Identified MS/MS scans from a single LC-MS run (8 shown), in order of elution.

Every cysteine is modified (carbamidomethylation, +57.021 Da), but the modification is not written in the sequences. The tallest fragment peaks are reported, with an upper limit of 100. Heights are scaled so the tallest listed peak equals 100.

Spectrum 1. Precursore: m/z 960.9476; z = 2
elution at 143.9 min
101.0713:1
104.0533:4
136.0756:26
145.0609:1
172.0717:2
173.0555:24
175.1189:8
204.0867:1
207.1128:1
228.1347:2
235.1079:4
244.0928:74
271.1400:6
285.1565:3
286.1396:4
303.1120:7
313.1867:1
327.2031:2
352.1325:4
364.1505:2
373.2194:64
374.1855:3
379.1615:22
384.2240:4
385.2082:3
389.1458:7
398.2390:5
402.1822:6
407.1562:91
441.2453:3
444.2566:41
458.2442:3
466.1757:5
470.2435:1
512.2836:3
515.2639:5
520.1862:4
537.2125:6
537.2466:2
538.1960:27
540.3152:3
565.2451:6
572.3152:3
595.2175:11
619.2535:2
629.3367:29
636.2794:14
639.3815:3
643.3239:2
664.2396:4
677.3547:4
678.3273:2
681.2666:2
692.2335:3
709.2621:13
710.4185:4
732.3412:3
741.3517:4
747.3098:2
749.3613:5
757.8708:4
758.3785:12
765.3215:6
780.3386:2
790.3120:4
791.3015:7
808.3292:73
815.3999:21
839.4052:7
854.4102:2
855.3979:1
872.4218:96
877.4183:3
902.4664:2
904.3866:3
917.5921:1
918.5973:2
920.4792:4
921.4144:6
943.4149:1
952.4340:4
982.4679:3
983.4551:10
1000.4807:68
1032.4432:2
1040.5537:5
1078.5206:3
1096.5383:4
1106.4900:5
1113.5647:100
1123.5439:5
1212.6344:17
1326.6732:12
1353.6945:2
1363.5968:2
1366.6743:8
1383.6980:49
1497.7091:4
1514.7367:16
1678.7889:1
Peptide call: [Carbamyl]-EAYMGNVLQGGEGQAPTR
Reliability: 0.99
Next best: nothing close
Matched intensity: 89%
Protein: Acetyl-CoA acetyltransferase, mitochondrial (ACAT1, P24752)
Peak labels:
1113.5647 → y(11)
872.4218 → y(9)
407.1562 → b(3)
244.0928 → b(2)
808.3292 → b(7)
1000.4807 → y(10)
373.2194 → y(3)
1383.6980 → y(14)
444.2566 → y(4)
629.3367 → y(6)
538.1960 → b(4)
136.0756 → Y immonium
173.0555 → b(1)
379.1615 → a(3)
815.3999 → y(8)
1212.6344 → y(12)
1514.7367 → y(15)
709.2621 → b(6)
1326.6732 → y(13)
758.3785 → y(7)
595.2175 → b(5)
983.4551 → y(10)-17
1366.6743 → y(14)-17
175.1189 → y(1)
389.1458 → b(3)-18
303.1120 → internal MGN
791.3015 → b(7)-17
839.4052 → y(16)^2
402.1822 → internal MGNV
271.1400 → internal GNV
921.4144 → b(8)
398.2390 → internal VLQG
466.1757 → internal YMGN
1106.4900 → b(10)
749.3613 → y(15)-17^2
384.2240 → internal GNVL
1096.5383 → y(11)-17
520.1862 → b(4)-18
790.3120 → b(7)-18
741.3517 → y(7)-17
104.0533 → M immonium
235.1079 → internal AY
952.4340 → p-17^2
757.8708 → y(15)^2
1497.7091 → y(15)-17
352.1325 → internal YMG
572.3152 → y(5)
982.4679 → y(10)-18
692.2335 → b(6)-17
904.3866 → b(8)-17
172.0717 → internal GN
681.2666 → a(6)
780.3386 → a(7)
854.4102 → y(9)-18
327.2031 → internal NVL
1032.4432 → b(9)-17
855.3979 → y(9)-17
101.0713 → Q immonium
207.1128 → internal AY-28
145.0609 → a(1)

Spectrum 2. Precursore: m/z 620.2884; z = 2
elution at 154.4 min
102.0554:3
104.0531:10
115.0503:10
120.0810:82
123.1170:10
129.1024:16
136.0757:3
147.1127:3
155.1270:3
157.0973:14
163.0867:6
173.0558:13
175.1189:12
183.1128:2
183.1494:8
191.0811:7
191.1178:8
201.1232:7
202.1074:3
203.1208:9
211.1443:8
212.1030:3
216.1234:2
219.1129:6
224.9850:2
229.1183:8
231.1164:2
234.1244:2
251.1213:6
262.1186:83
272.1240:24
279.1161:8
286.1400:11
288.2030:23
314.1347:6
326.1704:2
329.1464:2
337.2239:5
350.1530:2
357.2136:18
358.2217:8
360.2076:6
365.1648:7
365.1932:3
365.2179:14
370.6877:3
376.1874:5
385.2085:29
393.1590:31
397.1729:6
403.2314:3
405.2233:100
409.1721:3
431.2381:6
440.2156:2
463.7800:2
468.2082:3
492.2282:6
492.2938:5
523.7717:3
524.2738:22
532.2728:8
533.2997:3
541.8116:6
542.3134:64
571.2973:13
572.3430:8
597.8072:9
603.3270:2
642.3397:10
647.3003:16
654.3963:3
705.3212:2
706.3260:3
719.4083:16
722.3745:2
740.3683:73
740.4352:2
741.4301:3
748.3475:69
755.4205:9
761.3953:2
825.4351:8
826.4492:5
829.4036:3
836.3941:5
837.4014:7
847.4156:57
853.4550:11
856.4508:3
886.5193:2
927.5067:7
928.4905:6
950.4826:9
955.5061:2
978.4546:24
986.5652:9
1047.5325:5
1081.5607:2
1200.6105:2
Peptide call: [Carbamyl]-AFMVTDEDIR
Reliability: 0.99
Next best: nothing close
Matched intensity: 37%
Protein: Methyl-CpG-binding domain protein 3 (MBD3, O95983)
Peak labels:
262.1186 → b(2)
120.0810 → F immonium
748.3475 → y(6)
847.4156 → y(7)
393.1590 → b(3)
978.4546 → y(8)
288.2030 → y(2)
647.3003 → y(5)
175.1189 → y(1)
115.0503 → b(1)
104.0531 → M immonium
532.2728 → y(4)
365.1648 → a(3)
492.2282 → b(4)
102.0554 → E immonium
829.4036 → y(7)-18
403.2314 → y(3)
234.1244 → a(2)

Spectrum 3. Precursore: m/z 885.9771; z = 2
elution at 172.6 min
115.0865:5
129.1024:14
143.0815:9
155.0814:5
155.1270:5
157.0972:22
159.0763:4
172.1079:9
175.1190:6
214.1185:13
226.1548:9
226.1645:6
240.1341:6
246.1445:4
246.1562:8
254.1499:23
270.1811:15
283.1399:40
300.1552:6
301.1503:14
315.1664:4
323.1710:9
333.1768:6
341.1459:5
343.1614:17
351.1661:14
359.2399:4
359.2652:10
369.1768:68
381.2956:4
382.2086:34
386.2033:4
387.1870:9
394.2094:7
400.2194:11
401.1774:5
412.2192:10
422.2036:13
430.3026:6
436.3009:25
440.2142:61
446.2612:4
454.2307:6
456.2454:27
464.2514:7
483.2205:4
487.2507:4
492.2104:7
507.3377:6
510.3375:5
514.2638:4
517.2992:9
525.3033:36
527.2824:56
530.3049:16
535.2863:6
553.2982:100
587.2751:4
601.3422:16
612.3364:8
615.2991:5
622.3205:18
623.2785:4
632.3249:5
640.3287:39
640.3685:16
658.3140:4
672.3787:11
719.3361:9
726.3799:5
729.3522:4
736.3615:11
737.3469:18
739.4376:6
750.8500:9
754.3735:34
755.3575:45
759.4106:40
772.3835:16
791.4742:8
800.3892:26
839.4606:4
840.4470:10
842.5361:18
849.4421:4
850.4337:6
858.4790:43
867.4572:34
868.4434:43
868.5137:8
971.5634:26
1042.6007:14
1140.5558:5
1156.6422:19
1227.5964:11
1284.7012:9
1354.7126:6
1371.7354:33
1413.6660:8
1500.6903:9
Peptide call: [Carbamyl]-VASVSQNAIVSAAGNIAR
Reliability: 0.99
Next best: nothing close
Matched intensity: 28%
Protein: Nuclear pore complex protein Nup155 (NUP155, O75694)
Peak labels:
858.4790 → y(9)
283.1399 → b(3)-18
759.4106 → y(8)
382.2086 → b(4)-18
1371.7354 → y(14)
971.5634 → y(10)
800.3892 → b(8)
1156.6422 → y(12)
530.3049 → y(5)
601.3422 → y(6)
1042.6007 → y(11)
301.1503 → b(3)
214.1185 → b(2)
400.2194 → b(4)
672.3787 → y(7)
1284.7012 → y(13)
143.0815 → b(1)
246.1562 → y(2)
175.1190 → y(1)
1354.7126 → y(14)-17
115.0865 → a(1)
401.1774 → internal SQNA
487.2507 → b(5)
359.2399 → y(3)
729.3522 → b(7)
315.1664 → internal VSQ

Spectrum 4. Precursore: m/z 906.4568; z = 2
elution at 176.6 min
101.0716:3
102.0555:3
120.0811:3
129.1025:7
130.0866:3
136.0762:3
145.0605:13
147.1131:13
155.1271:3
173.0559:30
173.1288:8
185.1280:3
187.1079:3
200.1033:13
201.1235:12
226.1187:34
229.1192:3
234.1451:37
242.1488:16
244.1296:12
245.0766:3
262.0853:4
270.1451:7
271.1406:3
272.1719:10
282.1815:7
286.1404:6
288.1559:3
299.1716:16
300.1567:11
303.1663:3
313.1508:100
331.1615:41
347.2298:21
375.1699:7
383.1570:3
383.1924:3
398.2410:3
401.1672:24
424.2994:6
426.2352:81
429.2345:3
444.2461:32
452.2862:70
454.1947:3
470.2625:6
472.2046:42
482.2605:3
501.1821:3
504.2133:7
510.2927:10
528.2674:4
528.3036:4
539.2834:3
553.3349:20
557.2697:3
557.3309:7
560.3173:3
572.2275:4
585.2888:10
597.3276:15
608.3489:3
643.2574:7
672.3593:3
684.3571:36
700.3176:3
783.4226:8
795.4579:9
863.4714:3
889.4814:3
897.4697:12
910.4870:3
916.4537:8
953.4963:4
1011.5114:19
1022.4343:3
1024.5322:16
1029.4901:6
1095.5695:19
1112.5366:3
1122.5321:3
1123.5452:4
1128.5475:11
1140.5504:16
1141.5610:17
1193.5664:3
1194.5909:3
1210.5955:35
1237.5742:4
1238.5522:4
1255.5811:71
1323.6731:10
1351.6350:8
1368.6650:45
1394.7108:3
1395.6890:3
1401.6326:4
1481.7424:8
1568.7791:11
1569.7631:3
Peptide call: [Carbamyl]-TVSLLDENNVSSYLSK
Reliability: 0.99
Next best: nothing close
Matched intensity: 62%
Protein: DNA-dependent protein kinase catalytic subunit (PRKDC, P78527)
Peak labels:
313.1508 → b(3)-18
426.2352 → b(4)-18
1255.5811 → y(11)
1368.6650 → y(12)
472.2046 → internal LDEN
331.1615 → b(3)
234.1451 → y(2)
684.3571 → y(6)
226.1187 → b(2)-18
444.2461 → b(4)
347.2298 → y(3)
1011.5114 → y(9)
1141.5610 → y(10) 13C
1140.5504 → y(10)
597.3276 → y(5)
147.1131 → y(1)
145.0605 → b(1)
201.1235 → internal SL
897.4697 → y(8)
244.1296 → b(2)
1568.7791 → y(14)
1128.5475 → b(10)
510.2927 → y(4)
1481.7424 → y(13)
173.1288 → internal SL-28
1351.6350 → y(12)-17
783.4226 → y(7)
557.3309 → b(5)
129.1025 → y(1)-18
1029.4901 → b(9)
1238.5522 → y(11)-17
1237.5742 → y(11)-18
136.0762 → Y immonium
672.3593 → b(6)
187.1079 → internal VS
102.0555 → E immonium
429.2345 → internal SLLD
245.0766 → internal DE
303.1663 → a(3)
130.0866 → y(1)-17
229.1192 → internal LD

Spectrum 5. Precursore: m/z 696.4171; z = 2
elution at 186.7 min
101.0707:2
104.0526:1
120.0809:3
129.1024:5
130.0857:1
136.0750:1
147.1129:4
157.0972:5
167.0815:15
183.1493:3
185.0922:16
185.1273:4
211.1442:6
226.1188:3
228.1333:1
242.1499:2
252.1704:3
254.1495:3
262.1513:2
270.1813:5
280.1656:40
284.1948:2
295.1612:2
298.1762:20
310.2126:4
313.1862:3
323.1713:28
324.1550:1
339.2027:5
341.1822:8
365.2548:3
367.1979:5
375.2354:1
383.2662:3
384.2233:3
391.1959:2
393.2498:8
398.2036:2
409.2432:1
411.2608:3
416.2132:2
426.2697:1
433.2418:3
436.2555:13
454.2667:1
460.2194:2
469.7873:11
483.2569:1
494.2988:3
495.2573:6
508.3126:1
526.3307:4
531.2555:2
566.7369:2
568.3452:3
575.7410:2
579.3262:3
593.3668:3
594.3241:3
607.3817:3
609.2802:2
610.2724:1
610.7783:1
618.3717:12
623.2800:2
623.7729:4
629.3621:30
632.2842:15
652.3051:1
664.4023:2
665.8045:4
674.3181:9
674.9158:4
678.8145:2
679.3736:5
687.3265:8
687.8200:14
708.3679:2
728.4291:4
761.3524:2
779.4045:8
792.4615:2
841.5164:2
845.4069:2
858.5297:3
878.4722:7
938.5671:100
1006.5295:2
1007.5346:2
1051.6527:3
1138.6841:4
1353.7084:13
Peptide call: [Carbamyl]-LPSIPLVPVSAQK
Reliability: 0.99
Next best: nothing close
Matched intensity: 64%
Protein: Mitochondrial import receptor subunit TOM34 (TOMM34, Q15785)
Peak labels:
938.5671 → y(9)
280.1656 → internal PSI-18
629.3621 → y(6)
323.1713 → b(3)-18
298.1762 → internal PSI
185.0922 → internal PS
167.0815 → internal PS-18
436.2555 → b(4)-18
618.3717 → y(12)^2
469.7873 → y(9)^2
341.1822 → b(3)
211.1442 → internal IP
129.1024 → a(1)
157.0972 → b(1)
728.4291 → y(7)
526.3307 → y(10)^2
310.2126 → internal PLV
147.1129 → y(1)
1138.6841 → y(11)
183.1493 → internal IP-28
411.2608 → internal SIPL
433.2418 → y(4)
254.1495 → b(2)
607.3817 → internal PSIPLV
593.3668 → internal PLVPVS
1051.6527 → y(10)
313.1862 → a(3)
841.5164 → y(8)
101.0707 → Q immonium
416.2132 → y(4)-17
664.4023 → b(6)
426.2697 → a(4)
130.0857 → y(1)-17
508.3126 → internal PSIPL
483.2569 → internal PVSAQ
454.2667 → b(4)

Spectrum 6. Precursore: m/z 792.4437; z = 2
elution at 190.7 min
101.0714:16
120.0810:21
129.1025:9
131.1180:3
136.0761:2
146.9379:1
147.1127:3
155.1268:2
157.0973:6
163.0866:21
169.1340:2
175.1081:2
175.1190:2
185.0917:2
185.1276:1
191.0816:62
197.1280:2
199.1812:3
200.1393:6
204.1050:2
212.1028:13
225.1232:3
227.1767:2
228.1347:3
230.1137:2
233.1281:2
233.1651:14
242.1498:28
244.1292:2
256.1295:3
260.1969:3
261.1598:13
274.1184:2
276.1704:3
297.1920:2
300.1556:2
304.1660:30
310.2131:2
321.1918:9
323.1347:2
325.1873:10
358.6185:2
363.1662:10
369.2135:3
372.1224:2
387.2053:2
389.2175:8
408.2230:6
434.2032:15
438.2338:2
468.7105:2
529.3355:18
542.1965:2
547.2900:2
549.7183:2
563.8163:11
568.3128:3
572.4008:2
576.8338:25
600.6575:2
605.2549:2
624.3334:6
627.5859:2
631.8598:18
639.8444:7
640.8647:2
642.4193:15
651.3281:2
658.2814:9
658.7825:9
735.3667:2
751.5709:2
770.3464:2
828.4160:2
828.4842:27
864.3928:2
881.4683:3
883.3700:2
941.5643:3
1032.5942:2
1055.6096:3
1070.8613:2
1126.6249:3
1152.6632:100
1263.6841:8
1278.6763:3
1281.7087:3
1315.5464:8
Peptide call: [Carbamyl]-FIQPNIGELPTALK
Reliability: 0.99
Next best: nothing close
Matched intensity: 67%
Protein: Cytoskeleton-associated protein 5 (CKAP5, Q14008)
Peak labels:
1152.6632 → y(11)
191.0816 → b(1)
304.1660 → b(2)
242.1498 → internal IQ
828.4842 → y(8)
576.8338 → y(11)^2
120.0810 → F immonium
163.0866 → a(1)
631.8598 → y(12)-18^2
529.3355 → y(5)
101.0714 → Q immonium
642.4193 → y(6)
212.1028 → internal PN
325.1873 → internal PNI
129.1025 → y(1)-18
1263.6841 → y(12)-17
624.3334 → internal PNIGEL
200.1393 → internal NI-28
147.1127 → y(1)
941.5643 → y(9)
260.1969 → y(2)
228.1347 → internal NI
1055.6096 → y(10)
276.1704 → a(2)
640.8647 → y(12)^2
300.1556 → internal IGE
185.1276 → internal AL

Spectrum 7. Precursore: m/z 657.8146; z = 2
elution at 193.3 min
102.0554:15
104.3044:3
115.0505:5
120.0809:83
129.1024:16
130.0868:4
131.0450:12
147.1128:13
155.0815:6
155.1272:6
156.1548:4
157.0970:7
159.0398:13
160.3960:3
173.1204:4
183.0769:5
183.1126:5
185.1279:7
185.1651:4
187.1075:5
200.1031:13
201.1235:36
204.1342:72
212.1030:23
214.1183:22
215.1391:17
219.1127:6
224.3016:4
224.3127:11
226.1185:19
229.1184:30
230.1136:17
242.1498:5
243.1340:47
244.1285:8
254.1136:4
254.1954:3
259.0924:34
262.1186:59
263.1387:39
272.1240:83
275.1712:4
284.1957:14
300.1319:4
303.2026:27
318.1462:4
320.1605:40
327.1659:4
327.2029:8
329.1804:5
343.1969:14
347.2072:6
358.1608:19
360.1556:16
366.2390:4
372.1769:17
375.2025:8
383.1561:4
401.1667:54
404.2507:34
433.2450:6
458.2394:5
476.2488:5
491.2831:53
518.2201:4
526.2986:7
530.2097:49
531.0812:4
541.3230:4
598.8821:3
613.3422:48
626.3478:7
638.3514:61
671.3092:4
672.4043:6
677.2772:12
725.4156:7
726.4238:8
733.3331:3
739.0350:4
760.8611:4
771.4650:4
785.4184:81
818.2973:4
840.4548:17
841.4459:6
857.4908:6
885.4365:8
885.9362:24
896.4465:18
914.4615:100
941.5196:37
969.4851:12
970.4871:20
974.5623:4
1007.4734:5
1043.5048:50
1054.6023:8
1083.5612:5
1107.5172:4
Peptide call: [Carbamyl]-DLEEFFSTVGK
Reliability: 0.99
Next best: nothing close
Matched intensity: 58%
Protein: RNA-binding protein 39 (RBM39, Q14498)
Peak labels:
914.4615 → y(8)
120.0809 → F immonium
272.1240 → b(2)
785.4184 → y(7)
204.1342 → y(2)
638.3514 → y(6)
401.1667 → b(3)
491.2831 → y(5)
1043.5048 → y(9)
530.2097 → b(4)
243.1340 → internal LE
201.1235 → internal TV
404.2507 → y(4)
259.0924 → internal EE
303.2026 → y(3)
896.4465 → y(8)-18
215.1391 → internal LE-28
372.1769 → internal LEE
129.1024 → y(1)-18
102.0554 → E immonium
159.0398 → b(1)
147.1128 → y(1)
677.2772 → b(5)
131.0450 → a(1)
244.1285 → a(2)
157.0970 → internal VG
183.1126 → internal TV-18
187.1075 → y(2)-17
254.1136 → b(2)-18
130.0868 → y(1)-17
383.1561 → b(3)-18

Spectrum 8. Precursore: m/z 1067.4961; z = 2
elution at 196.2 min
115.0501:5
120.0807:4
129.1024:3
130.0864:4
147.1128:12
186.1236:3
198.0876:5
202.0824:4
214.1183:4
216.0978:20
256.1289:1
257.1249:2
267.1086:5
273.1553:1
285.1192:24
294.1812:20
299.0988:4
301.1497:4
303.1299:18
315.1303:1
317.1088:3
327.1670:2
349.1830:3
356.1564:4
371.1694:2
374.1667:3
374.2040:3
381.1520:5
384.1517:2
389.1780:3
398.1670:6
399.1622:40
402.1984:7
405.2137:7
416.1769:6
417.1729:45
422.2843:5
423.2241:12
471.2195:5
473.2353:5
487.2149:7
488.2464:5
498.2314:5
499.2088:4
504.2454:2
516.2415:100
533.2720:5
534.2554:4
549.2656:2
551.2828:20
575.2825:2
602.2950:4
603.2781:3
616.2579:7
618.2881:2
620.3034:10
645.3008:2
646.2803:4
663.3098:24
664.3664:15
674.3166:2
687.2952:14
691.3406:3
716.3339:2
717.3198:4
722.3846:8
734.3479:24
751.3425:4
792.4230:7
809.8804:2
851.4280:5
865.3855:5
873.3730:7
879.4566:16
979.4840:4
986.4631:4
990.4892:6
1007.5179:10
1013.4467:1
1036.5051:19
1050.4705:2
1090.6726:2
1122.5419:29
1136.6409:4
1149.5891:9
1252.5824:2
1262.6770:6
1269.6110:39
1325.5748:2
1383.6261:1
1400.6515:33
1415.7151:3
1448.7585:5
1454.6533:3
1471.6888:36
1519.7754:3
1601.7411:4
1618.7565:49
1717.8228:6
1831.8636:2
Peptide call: [Carbamyl]-ATSNVFAMFDQSQIQEFK
Reliability: 0.99
Next best: nothing close
Matched intensity: 76%
Peak labels:
516.2415 → b(5)
1618.7565 → y(13)
417.1729 → b(4)
399.1622 → b(4)-18
1269.6110 → y(10)
1471.6888 → y(12)
1400.6515 → y(11)
1122.5419 → y(9)
663.3098 → b(6)
734.3479 → b(7)
285.1192 → b(3)-18
551.2828 → y(4)
216.0978 → b(2)
294.1812 → y(2)
303.1299 → b(3)
879.4566 → y(7)
664.3664 → y(5)
423.2241 → y(3)
147.1128 → y(1)
1007.5179 → y(8)
405.2137 → y(3)-18
792.4230 → y(6)
402.1984 → internal TSNV
1717.8228 → y(14)
990.4892 → y(8)-17
533.2720 → y(4)-18
488.2464 → a(5)
498.2314 → b(5)-18
865.3855 → b(8)
115.0501 → b(1)
198.0876 → b(2)-18
646.2803 → b(6)-17
534.2554 → y(4)-17
301.1497 → internal SNV
202.0824 → internal SN
130.0864 → y(1)-17
1601.7411 → y(13)-17
120.0807 → F immonium
214.1183 → internal NV
717.3198 → b(7)-17
129.1024 → y(1)-18
186.1236 → internal NV-28
389.1780 → a(4)
1454.6533 → y(12)-17
716.3339 → b(7)-18
1252.5824 → y(10)-17
1831.8636 → y(15)
645.3008 → b(6)-18
809.8804 → y(13)^2
1383.6261 → y(11)-17

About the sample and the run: The analysed material came from Homo sapiens. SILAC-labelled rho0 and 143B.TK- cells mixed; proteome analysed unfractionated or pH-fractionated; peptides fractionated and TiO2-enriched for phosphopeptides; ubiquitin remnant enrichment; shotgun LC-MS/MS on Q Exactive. Experimental condition: material: cells; strain: 143B.TK- and its rho0 derivative (mixed); method: SILAC labelling, Q Exactive; silac mix: rho0 cells versus parental 143B.TK- cells. Digest: trypsin. How were the ions fragmented? By HCD.